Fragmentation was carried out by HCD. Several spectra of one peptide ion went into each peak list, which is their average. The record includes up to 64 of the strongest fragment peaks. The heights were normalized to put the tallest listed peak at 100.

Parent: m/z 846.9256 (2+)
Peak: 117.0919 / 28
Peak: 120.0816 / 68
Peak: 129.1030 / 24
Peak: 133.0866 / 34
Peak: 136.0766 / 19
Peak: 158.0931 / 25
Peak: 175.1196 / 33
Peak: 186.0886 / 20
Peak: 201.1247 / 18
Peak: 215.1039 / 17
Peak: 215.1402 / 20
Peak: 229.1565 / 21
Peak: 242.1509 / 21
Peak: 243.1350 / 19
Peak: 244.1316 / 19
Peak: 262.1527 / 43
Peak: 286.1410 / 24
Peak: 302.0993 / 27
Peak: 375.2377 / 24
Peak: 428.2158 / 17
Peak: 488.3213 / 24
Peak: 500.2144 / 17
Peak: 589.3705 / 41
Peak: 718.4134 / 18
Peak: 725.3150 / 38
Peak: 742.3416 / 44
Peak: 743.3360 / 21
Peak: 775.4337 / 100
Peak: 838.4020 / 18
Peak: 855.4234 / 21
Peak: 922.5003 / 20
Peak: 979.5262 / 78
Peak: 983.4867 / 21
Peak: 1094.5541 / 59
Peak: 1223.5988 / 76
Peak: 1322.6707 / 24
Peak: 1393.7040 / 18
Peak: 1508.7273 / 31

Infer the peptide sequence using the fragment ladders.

Precursor at m/z 846.9256 and 2+, hence neutral mass 1691.837 Da.

y ions, from the C-terminus, starting at water plus a proton (19.018):
y1 175.1196: +156.1018 = R
y2 262.1527: +87.0331 = S
y3 375.2377: +113.0850 = L/I
y4 488.3213: +113.0836 = L/I
y5 589.3705: +101.0492 = T
y6 718.4134: +129.0429 = E
y7 775.4337: +57.0203 = G
y8 922.5003: +147.0666 = F
y9 979.5262: +57.0259 = G
y10 1094.5541: +115.0279 = D
y11 1223.5988: +129.0447 = E
y12 1322.6707: +99.0719 = V
y13 1393.7040: +71.0333 = A
y14 1508.7273: +115.0233 = D
Mass difference, last y ion to MH+: 184.12 = a gap that could be A + L/I

So far the sequence reads [gap 184.12]DAVEDGFGETLLSR, with masses in place of the unread parts. Any L could be I.

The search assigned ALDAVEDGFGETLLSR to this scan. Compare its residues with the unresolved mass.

- AL: calculated 184.121, observed 184.12
Total: 1691.837 Da calculated, 1691.837 Da from the precursor.

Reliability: near certain, 99%
Peak assignments: 775.4337 = y7 | 979.5262 = y9 | 1223.5988 = y11 | 120.0816 = imm. F | 1094.5541 = y10 | 262.1527 = y2 | 589.3705 = y5 | 175.1196 = y1 | 1508.7273 = y14 | 302.0993 = int(EDG) | 158.0931 = y1-NH3 | 1322.6707 = y12 | 286.1410 = int(DAV) | 488.3213 = y4 | 375.2377 = y3 | 922.5003 = y8 | 215.1402 = int(TL) | 718.4134 = y6 | 1393.7040 = y13 | 201.1247 = int(LS)